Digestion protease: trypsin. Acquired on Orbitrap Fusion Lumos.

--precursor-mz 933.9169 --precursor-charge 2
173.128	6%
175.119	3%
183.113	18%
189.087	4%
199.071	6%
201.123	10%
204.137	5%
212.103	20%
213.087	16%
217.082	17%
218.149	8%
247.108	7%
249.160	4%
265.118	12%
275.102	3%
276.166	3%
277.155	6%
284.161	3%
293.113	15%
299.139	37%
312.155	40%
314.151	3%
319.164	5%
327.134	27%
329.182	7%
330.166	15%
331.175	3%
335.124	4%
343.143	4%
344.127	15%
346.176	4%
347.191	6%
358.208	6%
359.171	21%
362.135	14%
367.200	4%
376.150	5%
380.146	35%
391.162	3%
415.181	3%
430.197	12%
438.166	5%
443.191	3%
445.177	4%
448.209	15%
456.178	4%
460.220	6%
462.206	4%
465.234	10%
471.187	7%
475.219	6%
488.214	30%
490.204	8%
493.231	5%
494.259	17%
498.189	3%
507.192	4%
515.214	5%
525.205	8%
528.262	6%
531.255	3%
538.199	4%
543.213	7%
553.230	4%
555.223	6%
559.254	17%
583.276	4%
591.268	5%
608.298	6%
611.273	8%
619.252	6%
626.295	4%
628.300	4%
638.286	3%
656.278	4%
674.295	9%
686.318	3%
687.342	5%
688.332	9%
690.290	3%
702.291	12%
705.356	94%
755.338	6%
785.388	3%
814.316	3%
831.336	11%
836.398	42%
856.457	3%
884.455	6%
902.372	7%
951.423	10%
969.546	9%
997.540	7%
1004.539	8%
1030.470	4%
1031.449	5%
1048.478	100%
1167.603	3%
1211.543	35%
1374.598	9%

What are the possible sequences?
1. LSEYYYPDMPNFEAK, high

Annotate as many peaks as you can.
  173.128 a2
  183.113 b2-H2O
  189.087 int SE-CO
  199.071 int SE-H2O
  201.123 b2
  212.103 int PN
  213.087 int PD
  217.082 int SE
  218.149 y2
  265.118 int EY-CO
  275.102 int EY-H2O
  293.113 int EY
  299.139 int YY-CO
  312.155 b3-H2O
  327.134 int YY
  329.182 y3-H2O
  330.166 b3
  343.143 int MPN
  344.127 int PDM
  347.191 y3
  359.171 int PNF
  362.135 int SEY-H2O
  376.150 int YPD
  380.146 int SEY
  391.162 int NFE
  438.166 int EYY-H2O
  456.178 int EYY
  465.234 a4
  475.219 b4-H2O
  488.214 int PNFE
  493.231 b4
  494.259 y4
  507.192 int YPDM
  555.223 int PDMPN
  559.254 int PNFEA
  591.268 y5-NH3
  608.298 y5
  638.286 b5-H2O
  687.342 y6-H2O
  688.332 y6-NH3
  702.291 int PDMPNF
  705.356 y6
  836.398 y7
  951.423 y8
  1030.470 y9-H2O
  1031.449 b8
  1048.478 y9
  1211.543 y10
  1374.598 y11

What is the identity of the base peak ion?
m/z 1048.478: y9, the last 9 residues (PDMPNFEAK), charge 1+.

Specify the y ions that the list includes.
y2, y3, y4, y5, y6, y7, y8, y9, y10 and y11.